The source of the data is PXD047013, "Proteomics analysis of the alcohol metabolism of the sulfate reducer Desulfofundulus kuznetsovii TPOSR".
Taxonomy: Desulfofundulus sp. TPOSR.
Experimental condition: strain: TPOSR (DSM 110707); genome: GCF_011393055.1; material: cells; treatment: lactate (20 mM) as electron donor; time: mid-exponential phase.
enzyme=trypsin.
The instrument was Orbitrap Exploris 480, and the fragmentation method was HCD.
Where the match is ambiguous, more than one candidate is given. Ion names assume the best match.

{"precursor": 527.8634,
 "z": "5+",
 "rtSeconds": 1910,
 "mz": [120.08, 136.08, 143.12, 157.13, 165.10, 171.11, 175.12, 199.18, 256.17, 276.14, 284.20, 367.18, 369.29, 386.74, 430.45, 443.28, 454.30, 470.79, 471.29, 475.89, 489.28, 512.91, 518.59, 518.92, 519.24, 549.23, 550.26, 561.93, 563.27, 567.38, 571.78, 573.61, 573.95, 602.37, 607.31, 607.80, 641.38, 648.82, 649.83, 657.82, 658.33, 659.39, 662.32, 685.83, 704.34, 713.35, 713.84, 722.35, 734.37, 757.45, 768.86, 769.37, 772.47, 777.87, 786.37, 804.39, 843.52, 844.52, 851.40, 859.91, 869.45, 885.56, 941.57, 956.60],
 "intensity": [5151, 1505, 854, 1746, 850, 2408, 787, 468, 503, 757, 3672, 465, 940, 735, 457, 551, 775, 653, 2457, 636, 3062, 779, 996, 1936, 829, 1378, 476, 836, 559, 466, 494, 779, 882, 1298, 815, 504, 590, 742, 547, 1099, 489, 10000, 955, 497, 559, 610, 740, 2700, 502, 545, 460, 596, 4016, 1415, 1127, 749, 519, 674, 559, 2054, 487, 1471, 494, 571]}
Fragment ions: y1 at 175.12, y9 2+ at 571.78, y10 2+ at 607.31, y11 2+ at 657.82, y12 2+ at 722.35, y13 2+ at 786.37, y14 2+ at 859.91, y14 3+ at 573.61, b5 at 549.23, b6 at 662.32, b8 at 804.39, y9-NH3 2+ at 563.27, y11-H2O 2+ at 648.82, y12-H2O 2+ at 713.35, y12-NH3 2+ at 713.84, y13-NH3 2+ at 777.87, y14-NH3 2+ at 851.40, int IAA at 256.17, imm(F) at 120.08, imm(Y) at 136.08
Peptide: AGYEQIAAIFQETADNEKEH(+15.99)AKR, less likely
Precursor neutral mass: 2634.281 Da